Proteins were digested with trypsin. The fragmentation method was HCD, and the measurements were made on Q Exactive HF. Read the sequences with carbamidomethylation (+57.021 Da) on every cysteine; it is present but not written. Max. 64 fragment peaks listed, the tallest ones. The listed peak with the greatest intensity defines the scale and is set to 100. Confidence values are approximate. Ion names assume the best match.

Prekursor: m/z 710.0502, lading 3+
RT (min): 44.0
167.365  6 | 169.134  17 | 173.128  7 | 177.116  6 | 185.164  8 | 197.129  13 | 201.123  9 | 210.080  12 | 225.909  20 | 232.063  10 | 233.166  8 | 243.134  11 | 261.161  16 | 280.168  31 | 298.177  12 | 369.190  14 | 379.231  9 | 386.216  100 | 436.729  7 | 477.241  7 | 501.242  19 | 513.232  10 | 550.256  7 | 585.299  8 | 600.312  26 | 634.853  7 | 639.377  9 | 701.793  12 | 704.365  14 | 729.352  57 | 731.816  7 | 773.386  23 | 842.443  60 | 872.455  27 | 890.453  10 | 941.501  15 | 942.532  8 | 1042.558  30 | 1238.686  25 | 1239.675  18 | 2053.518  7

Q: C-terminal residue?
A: It is arginine (R).

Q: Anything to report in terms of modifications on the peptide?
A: Nope.

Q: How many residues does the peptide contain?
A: Residues: 20.

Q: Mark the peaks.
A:
* 386.216 = y3 +PNR
* 501.242 = y4 +D
* 600.312 = y5 +V
* 729.352 = y6 +E
* 842.443 = y7 +I
* 941.501 = y8 +V
* 1042.558 = y9 +T
* 1238.686 = y11 +PV
* 261.161 = b2 +IF
* 477.241 = b4 +TD
* 704.365 = b7 +AGV
* 890.453 = b9 +SV
* 369.190 = y3-17
* 773.386 = b8-18
* 872.455 = b9-18
* 233.166 = a2
* 169.134 = internal VP-28
* 173.128 = internal VT-28
* 197.129 = internal VP
* 201.123 = internal VT
* 243.134 = internal IE
* 280.168 = internal PVT-18
* 298.177 = internal PVT
* 639.377 = internal PVTVIE

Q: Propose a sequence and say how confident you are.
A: IFTDAGVSVPVTVIEVDPNR (near certain, 99%)

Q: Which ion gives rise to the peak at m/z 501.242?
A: At m/z 501.242 the ion is y4, which denotes the last 4 residues (DPNR), charge 1+.

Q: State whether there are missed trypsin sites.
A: No missed sites.

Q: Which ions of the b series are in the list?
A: b2, b4, b7 and b9.

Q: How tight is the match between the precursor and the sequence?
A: The error is +3.6 ppm relative to the theoretical m/z of 710.0477.